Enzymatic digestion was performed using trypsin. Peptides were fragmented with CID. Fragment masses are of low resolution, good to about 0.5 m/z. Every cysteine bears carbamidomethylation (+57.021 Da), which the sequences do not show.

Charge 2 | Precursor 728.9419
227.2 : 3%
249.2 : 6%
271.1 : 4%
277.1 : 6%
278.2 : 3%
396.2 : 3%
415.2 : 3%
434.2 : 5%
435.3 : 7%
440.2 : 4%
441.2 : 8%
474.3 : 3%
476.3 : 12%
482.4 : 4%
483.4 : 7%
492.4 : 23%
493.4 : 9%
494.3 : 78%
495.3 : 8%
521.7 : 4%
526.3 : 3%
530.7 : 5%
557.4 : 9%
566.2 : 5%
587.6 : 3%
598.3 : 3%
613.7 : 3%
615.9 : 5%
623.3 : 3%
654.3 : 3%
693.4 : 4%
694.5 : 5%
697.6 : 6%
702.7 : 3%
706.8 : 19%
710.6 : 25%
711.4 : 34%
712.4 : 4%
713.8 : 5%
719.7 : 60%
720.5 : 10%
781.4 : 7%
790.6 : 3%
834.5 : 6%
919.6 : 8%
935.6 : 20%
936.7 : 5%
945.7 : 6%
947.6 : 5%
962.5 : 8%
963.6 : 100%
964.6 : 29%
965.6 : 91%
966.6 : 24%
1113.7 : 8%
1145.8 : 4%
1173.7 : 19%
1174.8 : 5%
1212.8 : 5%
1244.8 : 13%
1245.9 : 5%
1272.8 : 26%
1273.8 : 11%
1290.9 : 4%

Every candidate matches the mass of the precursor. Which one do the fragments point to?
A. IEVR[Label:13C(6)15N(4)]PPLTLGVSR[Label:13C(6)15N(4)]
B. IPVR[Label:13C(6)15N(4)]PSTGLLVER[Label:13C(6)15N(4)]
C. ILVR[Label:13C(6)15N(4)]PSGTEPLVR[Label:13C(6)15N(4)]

C
Matched b and y ions stand at 2 for A, 3 for B and 16 for C.

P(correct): 99%
Marked peaks:
494.3  y(4)
623.3  y(5) +E
781.4  y(7) +GT
965.6  y(9) +PS
483.4  y(9)^2+
615.9  y(11)^2+ +VR[Label:13C(6)15N(4)]
227.2  b(2) +IL
492.4  b(4) +VR[Label:13C(6)15N(4)]
834.5  b(8)
963.6  b(9) +E
1173.7  b(11) +PL
1272.8  b(12) +V
476.3  y(4)-H2O
947.6  y(9)-H2O
1113.7  y(10)-H2O
557.4  y(10)-H2O^2+
1212.8  y(11)-H2O
945.7  b(9)-H2O
935.6  a(9)
1244.8  a(12)
719.7  precursor-H2O^2+
493.4  b(4) M+1
495.3  y(4) M+1
964.6  b(9) M+1
966.6  y(9) M+1
1174.8  b(11) M+1
1273.8  b(12) M+1